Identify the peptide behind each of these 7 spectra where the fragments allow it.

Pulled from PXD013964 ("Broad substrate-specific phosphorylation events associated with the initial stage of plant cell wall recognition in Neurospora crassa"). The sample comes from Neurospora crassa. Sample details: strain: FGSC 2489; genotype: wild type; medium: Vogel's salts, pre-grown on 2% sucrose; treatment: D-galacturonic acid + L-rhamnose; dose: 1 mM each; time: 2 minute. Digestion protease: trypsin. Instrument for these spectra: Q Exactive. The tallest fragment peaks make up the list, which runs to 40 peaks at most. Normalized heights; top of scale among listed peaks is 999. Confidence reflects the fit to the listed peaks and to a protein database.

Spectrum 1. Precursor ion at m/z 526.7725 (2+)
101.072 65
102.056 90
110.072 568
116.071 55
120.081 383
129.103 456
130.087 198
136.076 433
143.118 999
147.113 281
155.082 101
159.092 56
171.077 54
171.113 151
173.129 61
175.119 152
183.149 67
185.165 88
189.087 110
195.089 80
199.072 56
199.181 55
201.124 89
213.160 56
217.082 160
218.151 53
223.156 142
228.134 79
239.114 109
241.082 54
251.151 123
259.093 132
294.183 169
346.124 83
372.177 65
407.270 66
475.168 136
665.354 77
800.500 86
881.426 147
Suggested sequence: GISEEELFK as its M+1 isotope, confident, 99%
PTMs: none; Molecular formula: C47H74N10O17; Theoretical neutral mass: 1050.5233 Da; Bond coverage: 5 of 8; Protein: Ribosome biogenesis protein nsa2 (rbg-52, Q7SGE1); Position in protein: 126-134
Annotated peaks: 147.113 y1 | 294.183 y2 | 407.270 y3 | 665.354 y5 | 881.426 y7 | 171.113 b2 | 129.103 y1-18 | 130.087 y1-17 | 143.118 a2 | 346.124 internal SEE | 372.177 internal EEL | 475.168 internal SEEE | 102.056 imm. E | 120.081 imm. F

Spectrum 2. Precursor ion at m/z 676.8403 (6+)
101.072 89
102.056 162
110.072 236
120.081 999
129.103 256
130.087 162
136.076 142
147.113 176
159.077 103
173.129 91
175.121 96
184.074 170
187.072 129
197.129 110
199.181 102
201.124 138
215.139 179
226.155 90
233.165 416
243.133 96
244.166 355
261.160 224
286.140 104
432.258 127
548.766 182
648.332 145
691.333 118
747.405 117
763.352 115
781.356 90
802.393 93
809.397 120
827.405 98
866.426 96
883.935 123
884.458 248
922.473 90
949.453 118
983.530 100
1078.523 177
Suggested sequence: ELHHTYPAFVGELITTSAELLQTLSSHPDAEKMYPK as its M+2 isotope, leaning, 80%; else ELHHTYPAFVGELITTSAELLQ(deam)TLSSHPDAEKMYPK as its M+1 isotope, doubtful, 10%
Either deamidation, or the instrument picked a heavier isotope.
Protein: Fatty acid synthase subunit beta (cel-2, V5IMJ4); Position in protein: 188-223
Annotated peaks for the leading candidate: 147.113 y1 | 244.166 y2 | 1078.523 y9 | 802.393 y14^2 | 866.426 y15^2 | 243.133 b2 | 781.356 b6 | 949.453 b8 | 548.766 b9^2 | 691.333 b12^2 | 129.103 y1-18 | 130.087 y1-17 | 226.155 y2-18 | 763.352 b6-18 | 102.056 a1 | 215.139 a2 | 159.077 internal SA | 173.129 internal LS-28 | 187.072 internal GE | 201.124 internal LS | 286.140 internal VGE | 101.072 imm. Q | 110.072 imm. H | 120.081 imm. F | 136.076 imm. Y

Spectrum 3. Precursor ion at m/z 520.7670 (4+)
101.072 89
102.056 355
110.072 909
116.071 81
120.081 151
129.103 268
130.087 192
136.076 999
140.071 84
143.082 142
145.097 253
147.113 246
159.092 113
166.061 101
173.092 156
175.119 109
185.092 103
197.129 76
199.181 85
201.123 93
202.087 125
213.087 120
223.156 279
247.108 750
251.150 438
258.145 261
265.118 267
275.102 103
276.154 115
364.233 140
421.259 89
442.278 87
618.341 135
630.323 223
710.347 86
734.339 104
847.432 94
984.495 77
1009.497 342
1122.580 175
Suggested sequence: EYETALIHLGELYRDEK as its M+1 isotope, fairly confident, 90%
PTMs: none; Molecular formula: C93H143N23O31; Theoretical neutral mass: 2078.0320 Da; Bond coverage: 6 of 16; Protein: 26S proteasome non-ATPase regulatory subunit 11 (rpn-6, Q1K564); Position in protein: 46-62
Annotated peaks: 147.113 y1 | 276.154 y2 | 710.347 y5 | 1009.497 y8 | 1122.580 y9 | 630.323 y10^2 | 129.103 y1-18 | 130.087 y1-17 | 258.145 y2-18 | 275.102 b2-18 | 102.056 a1 | 265.118 a2 | 145.097 internal TA-28 | 173.092 internal TA | 223.156 internal IH-28 | 251.150 internal IH | 364.233 internal LIH | 421.259 internal IHLG | 110.072 imm. H | 136.076 imm. Y

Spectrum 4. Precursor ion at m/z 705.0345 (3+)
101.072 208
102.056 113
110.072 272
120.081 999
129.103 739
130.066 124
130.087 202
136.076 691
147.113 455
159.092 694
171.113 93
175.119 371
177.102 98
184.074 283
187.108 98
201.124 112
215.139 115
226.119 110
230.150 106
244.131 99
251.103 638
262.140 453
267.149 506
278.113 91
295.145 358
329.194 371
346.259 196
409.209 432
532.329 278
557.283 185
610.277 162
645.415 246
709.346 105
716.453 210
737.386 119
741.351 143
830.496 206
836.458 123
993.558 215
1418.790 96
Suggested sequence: DYWTKPSLQYNAIMLIR as its M+1 isotope, fairly confident, 85%
PTMs: none; Molecular formula: C98H150N24O26S; Theoretical neutral mass: 2111.0874 Da; Bond coverage: 7 of 16; Protein: GAT domain-containing protein (NCU01927, V5IQM5); Position in protein: 101-117
Annotated peaks: 175.119 y1 | 532.329 y4 | 645.415 y5 | 716.453 y6 | 830.496 y7 | 993.558 y8 | 1418.790 y12 | 251.103 a2 | 101.072 imm. Q | 136.076 imm. Y | 159.092 imm. W

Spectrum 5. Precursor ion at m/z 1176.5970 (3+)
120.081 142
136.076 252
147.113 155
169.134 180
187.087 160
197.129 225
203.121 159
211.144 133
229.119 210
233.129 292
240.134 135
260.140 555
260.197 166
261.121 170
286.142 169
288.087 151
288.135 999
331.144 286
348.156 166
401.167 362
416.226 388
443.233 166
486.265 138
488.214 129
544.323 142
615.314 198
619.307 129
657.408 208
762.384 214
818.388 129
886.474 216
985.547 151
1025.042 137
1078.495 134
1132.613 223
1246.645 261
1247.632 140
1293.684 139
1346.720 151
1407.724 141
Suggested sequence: TWLPYSSALSSGEVPVYTLEDVFVNDIKGPSR as its M+1 isotope, fairly confident, 90%
PTMs: none; Molecular formula: C161H244N38O51; Theoretical neutral mass: 3525.7668 Da; Bond coverage: 9 of 31; Protein: 5-hydroxyisourate hydrolase (NCU01428, V5ILW6); Position in protein: 56-87
Annotated peaks: 416.226 y4 | 544.323 y5 | 657.408 y6 | 886.474 y8 | 985.547 y9 | 1132.613 y10 | 1346.720 y12 | 1025.042 y18^2 | 288.135 b2 | 260.140 a2 | 169.134 internal VP-28 | 197.129 internal VP | 211.144 internal LP | 229.119 internal EV | 286.142 internal GEV | 348.156 internal PYS | 619.307 internal PYSSAL | 120.081 imm. F | 136.076 imm. Y

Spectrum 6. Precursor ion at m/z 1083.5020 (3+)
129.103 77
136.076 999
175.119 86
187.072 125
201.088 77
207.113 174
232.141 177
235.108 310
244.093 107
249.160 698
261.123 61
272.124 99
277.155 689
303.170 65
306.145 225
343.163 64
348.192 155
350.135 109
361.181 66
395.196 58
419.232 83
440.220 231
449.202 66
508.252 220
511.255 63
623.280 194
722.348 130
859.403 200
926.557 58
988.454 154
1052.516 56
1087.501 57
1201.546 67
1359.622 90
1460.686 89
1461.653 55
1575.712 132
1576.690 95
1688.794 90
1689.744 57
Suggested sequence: YLYAAEGGEGVDAYVIDTGTNVEHVDFEGR as its M+2 isotope, confident, 99%
PTMs: none; Molecular formula: C143H208N36O51; Theoretical neutral mass: 3245.4789 Da; Bond coverage: 17 of 29; Protein: Serine protease p2 (NCU00673, Q7SHY0); Position in protein: 174-203
Annotated peaks: 175.119 y1 | 232.141 y2 | 361.181 y3 | 508.252 y4 | 623.280 y5 | 722.348 y6 | 859.403 y7 | 988.454 y8 | 1087.501 y9 | 1201.546 y10 | 1359.622 y12 | 1460.686 y13 | 1575.712 y14 | 1688.794 y15 | 277.155 b2 | 440.220 b3 | 511.255 b4 | 249.160 a2 | 187.072 internal EG | 201.088 internal AE | 207.113 internal YA-28 | 235.108 internal YA | 244.093 internal EGG | 272.124 internal AAE | 306.145 internal YAA | 343.163 internal NVE | 348.192 internal LYA | 350.135 internal DAY | 419.232 internal LYAA | 449.202 internal VDAY | 136.076 imm. Y

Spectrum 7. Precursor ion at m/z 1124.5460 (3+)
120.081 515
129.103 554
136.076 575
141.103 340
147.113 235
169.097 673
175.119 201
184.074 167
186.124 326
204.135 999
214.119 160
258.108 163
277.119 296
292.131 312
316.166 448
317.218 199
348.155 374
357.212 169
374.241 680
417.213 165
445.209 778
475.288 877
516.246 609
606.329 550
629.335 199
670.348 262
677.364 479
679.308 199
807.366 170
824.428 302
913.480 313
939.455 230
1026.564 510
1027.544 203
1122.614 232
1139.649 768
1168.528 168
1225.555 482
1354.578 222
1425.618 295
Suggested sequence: AKQENVSGVLLPAFEAYQAEGNDDFAMTGLGK as its M+1 isotope, fairly confident, 95%
PTMs: none; Molecular formula: C148H228N38O50S; Theoretical neutral mass: 3369.6187 Da; Bond coverage: 17 of 31; Protein: V-type proton ATPase subunit D (vma-8, O59941); Position in protein: 98-129
Annotated peaks: 147.113 y1 | 204.135 y2 | 317.218 y3 | 374.241 y4 | 475.288 y5 | 606.329 y6 | 677.364 y7 | 824.428 y8 | 939.455 y9 | 1168.528 y11 | 1225.555 y12 | 1354.578 y13 | 1425.618 y14 | 670.348 b6 | 913.480 b9 | 1026.564 b10 | 1139.649 b11 | 129.103 y1-18 | 186.124 y2-18 | 357.212 y4-17 | 1122.614 b11-17 | 141.103 internal PA-28 | 169.097 internal PA | 214.119 internal NV | 258.108 internal QE | 277.119 internal FE | 292.131 internal YQ | 316.166 internal PAF | 348.155 internal AFE | 445.209 internal PAFE | 516.246 internal PAFEA | 679.308 internal PAFEAY | 120.081 imm. F | 136.076 imm. Y